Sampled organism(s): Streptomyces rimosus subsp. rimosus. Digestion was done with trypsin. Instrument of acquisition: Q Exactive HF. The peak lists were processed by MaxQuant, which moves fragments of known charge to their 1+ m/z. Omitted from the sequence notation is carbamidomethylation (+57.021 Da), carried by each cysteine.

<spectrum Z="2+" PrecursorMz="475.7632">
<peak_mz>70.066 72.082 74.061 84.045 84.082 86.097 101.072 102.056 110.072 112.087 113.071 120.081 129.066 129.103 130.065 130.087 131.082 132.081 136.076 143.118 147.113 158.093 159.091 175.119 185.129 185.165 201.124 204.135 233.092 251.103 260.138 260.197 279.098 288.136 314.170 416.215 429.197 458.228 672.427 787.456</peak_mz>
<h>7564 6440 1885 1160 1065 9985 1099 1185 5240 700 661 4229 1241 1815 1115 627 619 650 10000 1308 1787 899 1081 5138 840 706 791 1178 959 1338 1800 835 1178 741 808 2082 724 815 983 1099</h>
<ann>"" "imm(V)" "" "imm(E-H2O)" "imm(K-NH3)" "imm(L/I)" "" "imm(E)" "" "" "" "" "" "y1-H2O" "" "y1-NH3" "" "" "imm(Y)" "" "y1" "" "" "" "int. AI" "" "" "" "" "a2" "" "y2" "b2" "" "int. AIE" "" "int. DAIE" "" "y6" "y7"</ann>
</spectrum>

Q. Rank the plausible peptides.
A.
1. YDAIEVLK [secure, 98%]

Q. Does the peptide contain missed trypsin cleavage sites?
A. No missed sites.

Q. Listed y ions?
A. y1, y2, y6 and y7.

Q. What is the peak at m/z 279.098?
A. The peak at m/z 279.098 belongs to b2, i.e. the first 2 residues (YD), charge 1+.